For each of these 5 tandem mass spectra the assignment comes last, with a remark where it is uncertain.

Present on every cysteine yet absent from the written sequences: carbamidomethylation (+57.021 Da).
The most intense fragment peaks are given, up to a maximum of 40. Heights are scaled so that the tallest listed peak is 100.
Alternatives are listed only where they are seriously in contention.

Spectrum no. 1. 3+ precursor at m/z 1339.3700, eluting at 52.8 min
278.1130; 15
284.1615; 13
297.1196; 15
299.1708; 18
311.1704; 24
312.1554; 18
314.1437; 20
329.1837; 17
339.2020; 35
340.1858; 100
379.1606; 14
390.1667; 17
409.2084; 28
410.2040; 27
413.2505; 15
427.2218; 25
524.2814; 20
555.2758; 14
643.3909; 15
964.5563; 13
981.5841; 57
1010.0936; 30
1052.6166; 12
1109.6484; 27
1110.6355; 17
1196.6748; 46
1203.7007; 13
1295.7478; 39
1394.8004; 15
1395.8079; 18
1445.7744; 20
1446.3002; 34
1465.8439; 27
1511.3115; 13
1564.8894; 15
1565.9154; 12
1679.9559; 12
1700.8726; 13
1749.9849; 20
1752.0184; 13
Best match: LYPELSQYMGLSLNEEEIRANVAVVSGAPLQGQLVAR picked at isotope +1 (low, 50%); alternatively LYPELSQ[Deamidated]YMGLSLNEEEIRANVAVVSGAPLQGQLVAR (very low, 30%); alternatively other (very low, 20%)
Observed mass: 4015.088 Da (M+1 peak)
Peaks accounted for (best match): 299.1708 LQG internal, 311.1704 LSQ-H2O internal, 314.1437 QGQ internal, 329.1837 LSQ internal, 339.2020 PLQ internal, 340.1858 PEL internal, 379.1606 SQY internal, 390.1667 YPE internal, 427.2218 PELS internal, 524.2814 PLQGQ internal, 555.2758 PELSQ internal, 643.3909 y(6), 964.5563 y(9)-NH3, 981.5841 y(9), 1010.0936 y(20)++, 1052.6166 y(10), 1109.6484 y(11), 1196.6748 y(12), 1295.7478 y(13), 1394.8004 y(14), 1395.8079 y(14) iso1, 1445.7744 y(28)++, 1465.8439 y(15), 1511.3115 y(29)++, 1564.8894 y(16), 1749.9849 y(18)

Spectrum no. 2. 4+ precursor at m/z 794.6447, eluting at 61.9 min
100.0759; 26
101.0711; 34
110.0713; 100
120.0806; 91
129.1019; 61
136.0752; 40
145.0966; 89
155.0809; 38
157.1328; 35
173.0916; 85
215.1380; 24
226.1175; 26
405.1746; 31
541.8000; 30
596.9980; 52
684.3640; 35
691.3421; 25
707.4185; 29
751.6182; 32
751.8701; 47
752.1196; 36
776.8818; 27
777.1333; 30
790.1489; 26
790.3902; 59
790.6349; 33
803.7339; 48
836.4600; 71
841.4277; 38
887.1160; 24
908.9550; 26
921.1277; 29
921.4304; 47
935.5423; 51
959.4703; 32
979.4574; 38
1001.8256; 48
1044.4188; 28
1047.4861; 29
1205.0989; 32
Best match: ATAGDTHLGGEDFDNRLVSHFVEEFKRK (high, 90%)
Chemical formula: C139H211N41O45 | Precursor error: +0.4 ppm | Cleavages seen: 10 of 27 | Observed mass: 3174.550 Da | Residues the ladder does not order: A3-T6, G9-D12, F13-D14, N15-H20, F21-V22, E24-K28
Peaks accounted for: 110.0713 Imm-H, 120.0806 Imm-F, 129.1019 y(1)-H2O, 145.0966 a(2), 155.0809 b(2)-H2O, 173.0916 b(2), 226.1175 b(3)-H2O, 541.8000 y(8)++, 596.9980 y(14)+++, 684.3640 y(16)+++, 707.4185 y(5), 751.6182 y(26)++++, 751.8701 y(26)++++ iso1, 752.1196 y(26)++++ iso2, 776.8818 y(27)++++, 777.1333 y(27)++++ iso1, 790.3902 precursor-NH3++++, 790.6349 precursor-NH3++++ iso1, 803.7339 y(20)+++, 836.4600 y(6), 841.4277 y(21)+++, 887.1160 y(22)+++, 1001.8256 y(26)+++, 1047.4861 b(20)++, 1205.0989 y(20)++

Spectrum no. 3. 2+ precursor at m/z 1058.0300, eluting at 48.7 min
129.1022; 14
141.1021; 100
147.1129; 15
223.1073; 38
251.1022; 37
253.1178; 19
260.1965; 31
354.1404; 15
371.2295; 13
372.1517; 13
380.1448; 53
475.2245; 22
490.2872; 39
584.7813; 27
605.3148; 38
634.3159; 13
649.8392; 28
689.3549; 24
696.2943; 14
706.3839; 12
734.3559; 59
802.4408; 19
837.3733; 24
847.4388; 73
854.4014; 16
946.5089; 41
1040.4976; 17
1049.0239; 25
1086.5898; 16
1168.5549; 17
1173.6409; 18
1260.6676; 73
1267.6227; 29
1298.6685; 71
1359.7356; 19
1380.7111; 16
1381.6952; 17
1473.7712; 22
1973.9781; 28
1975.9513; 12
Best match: [Acetyl]-VENQENVSNLVIEDTELK (very high, 99%)
Chemical formula: C89H147N23O36 | Precursor error: +3.6 ppm | Cleavages seen: 12 of 17 | Observed mass: 2114.045 Da | Residues the ladder does not order: E2-E5, N9-L10, T15-E16
Peaks accounted for: 129.1022 y(1)-H2O, 147.1129 y(1), 253.1178 b(2)-H2O, 260.1965 y(2), 354.1404 ENQ-H2O internal, 371.2295 y(3)-H2O, 372.1517 ENQ internal, 490.2872 y(4), 605.3148 y(5), 734.3559 y(6), 837.3733 b(7)-H2O, 847.4388 y(7), 946.5089 y(8), 1049.0239 precursor-H2O++, 1173.6409 y(10), 1260.6676 y(11), 1359.7356 y(12), 1381.6952 b(12), 1473.7712 y(13), 1973.9781 y(17)

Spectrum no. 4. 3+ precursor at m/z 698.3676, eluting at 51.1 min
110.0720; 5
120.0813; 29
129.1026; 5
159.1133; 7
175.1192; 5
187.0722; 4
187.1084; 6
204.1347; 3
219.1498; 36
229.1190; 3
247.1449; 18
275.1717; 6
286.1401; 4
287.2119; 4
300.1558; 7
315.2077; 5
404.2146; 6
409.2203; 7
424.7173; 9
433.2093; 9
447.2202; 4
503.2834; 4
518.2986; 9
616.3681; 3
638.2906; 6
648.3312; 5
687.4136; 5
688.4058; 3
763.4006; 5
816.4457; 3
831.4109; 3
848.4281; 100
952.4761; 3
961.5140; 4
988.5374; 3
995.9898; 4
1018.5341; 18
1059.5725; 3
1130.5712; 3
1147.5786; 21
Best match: [Acetyl]-NKTWKFVEGLPINDFSR (high, 90%)
Chemical formula: C97H145N25O27 | Precursor error: +3.2 ppm | Cleavages seen: 7 of 16 | Observed mass: 2092.081 Da | Residues the ladder does not order: N1-V7, P11-I12, N13-D14, F15-S16
Peaks accounted for: 120.0813 Imm-F, 175.1192 y(1), 187.0722 EG internal, 219.1498 FV-CO internal, 229.1190 VE internal, 247.1449 FV internal, 286.1401 VEG internal, 300.1558 EGL internal, 409.2203 y(3), 424.7173 y(7)++, 433.2093 FVEG internal, 638.2906 y(5), 848.4281 y(7), 961.5140 y(8), 1018.5341 y(9), 1147.5786 y(10)

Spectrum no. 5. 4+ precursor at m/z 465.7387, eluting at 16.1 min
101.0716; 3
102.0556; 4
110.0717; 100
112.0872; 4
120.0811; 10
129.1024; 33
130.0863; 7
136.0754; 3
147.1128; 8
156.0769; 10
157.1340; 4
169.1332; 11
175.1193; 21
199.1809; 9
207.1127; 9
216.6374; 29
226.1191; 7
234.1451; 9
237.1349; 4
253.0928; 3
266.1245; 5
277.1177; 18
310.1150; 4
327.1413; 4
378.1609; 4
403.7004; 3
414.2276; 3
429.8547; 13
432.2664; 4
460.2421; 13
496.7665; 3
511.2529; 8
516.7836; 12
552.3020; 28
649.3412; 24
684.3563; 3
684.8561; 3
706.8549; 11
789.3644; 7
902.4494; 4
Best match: NPVHN[Deamidated]GHALLMQDTRR (very high, 98%)
Chemical formula: C77H126N28O24S | Precursor error: +2.0 ppm | Cleavages seen: 9 of 15 | Observed mass: 1858.926 Da | Residues the ladder does not order: N1-H4, M11-D13, T14-R15
Peaks accounted for: 101.0716 Imm-Q, 110.0717 Imm-H, 112.0872 Imm-R-NH3, 175.1193 y(1), 216.6374 y(3)++, 237.1349 VH internal, 253.0928 HN[Deamidated] internal, 266.1245 GHA internal, 310.1150 HN[Deamidated]G internal, 403.7004 y(6)++, 414.2276 y(10)+++, 432.2664 y(3), 460.2421 y(7)++, 516.7836 y(8)++, 552.3020 y(9)++, 649.3412 y(11)++, 706.8549 y(12)++, 789.3644 y(6)-NH3, 902.4494 y(7)-NH3

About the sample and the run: Sample source (organism): Homo sapiens. The digesting enzyme was trypsin. Tandem mass spectra were obtained by HCD.